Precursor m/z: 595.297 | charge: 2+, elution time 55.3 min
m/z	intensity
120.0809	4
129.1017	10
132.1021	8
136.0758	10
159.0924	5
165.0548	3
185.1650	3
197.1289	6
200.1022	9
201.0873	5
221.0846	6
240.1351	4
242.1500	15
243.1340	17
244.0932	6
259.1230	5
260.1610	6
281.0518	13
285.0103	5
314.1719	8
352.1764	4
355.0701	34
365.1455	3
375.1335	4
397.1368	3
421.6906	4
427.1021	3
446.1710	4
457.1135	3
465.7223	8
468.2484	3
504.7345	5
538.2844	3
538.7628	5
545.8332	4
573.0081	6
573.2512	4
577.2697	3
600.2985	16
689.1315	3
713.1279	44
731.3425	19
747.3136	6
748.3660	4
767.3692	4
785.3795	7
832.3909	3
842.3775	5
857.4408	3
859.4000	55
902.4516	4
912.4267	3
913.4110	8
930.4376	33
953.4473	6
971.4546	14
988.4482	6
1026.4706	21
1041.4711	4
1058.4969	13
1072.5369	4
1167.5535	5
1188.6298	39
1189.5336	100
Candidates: {"KELNDMQAQL": "99%"}
Modified residues: none
Calculated mass: 1188.5809 Da
Bonds covered: 5 of 9
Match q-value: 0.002
Organism: Homo sapiens
Labelled peaks:
120.0809	4	unassigned
129.1017	10	unassigned
132.1021	8	y1
136.0758	10	unassigned
159.0924	5	unassigned
165.0548	3	unassigned
185.1650	3	unassigned
197.1289	6	unassigned
200.1022	9	unassigned
201.0873	5	unassigned
221.0846	6	unassigned
240.1351	4	b2-18
242.1500	15	y2-18
243.1340	17	y2-17
244.0932	6	unassigned
259.1230	5	unassigned
260.1610	6	y2
281.0518	13	unassigned
285.0103	5	unassigned
314.1719	8	y3-17
352.1764	4	unassigned
355.0701	34	unassigned
365.1455	3	unassigned
375.1335	4	internal DMQ
397.1368	3	unassigned
421.6906	4	b7-17(2+)
427.1021	3	unassigned
446.1710	4	internal DMQA
457.1135	3	unassigned
465.7223	8	b8(2+)
468.2484	3	b4-17
504.7345	5	unassigned
538.2844	3	unassigned
538.7628	5	unassigned
545.8332	4	unassigned
573.0081	6	unassigned
573.2512	4	unassigned
577.2697	3	unassigned
600.2985	16	b5
689.1315	3	unassigned
713.1279	44	unassigned
731.3425	19	b6
747.3136	6	unassigned
748.3660	4	unassigned
767.3692	4	unassigned
785.3795	7	unassigned
832.3909	3	unassigned
842.3775	5	b7-17
857.4408	3	unassigned
859.4000	55	b7
902.4516	4	unassigned
912.4267	3	b8-18
913.4110	8	b8-17
930.4376	33	b8
953.4473	6	unassigned
971.4546	14	unassigned
988.4482	6	unassigned
1026.4706	21	unassigned
1041.4711	4	b9-17
1058.4969	13	b9
1072.5369	4	unassigned
1167.5535	5	unassigned
1188.6298	39	unassigned
1189.5336	100	unassigned

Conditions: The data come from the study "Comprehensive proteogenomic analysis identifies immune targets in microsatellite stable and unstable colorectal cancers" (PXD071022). organism=Homo sapiens. Sample conditions: material: primary tumor tissue (large intestine); clinical group: colorectal adenocarcinoma; extract: HLA class I peptides (W6/32 immunoprecipitation). No protease was used to prepare these peptides. MS used: Orbitrap Ascend.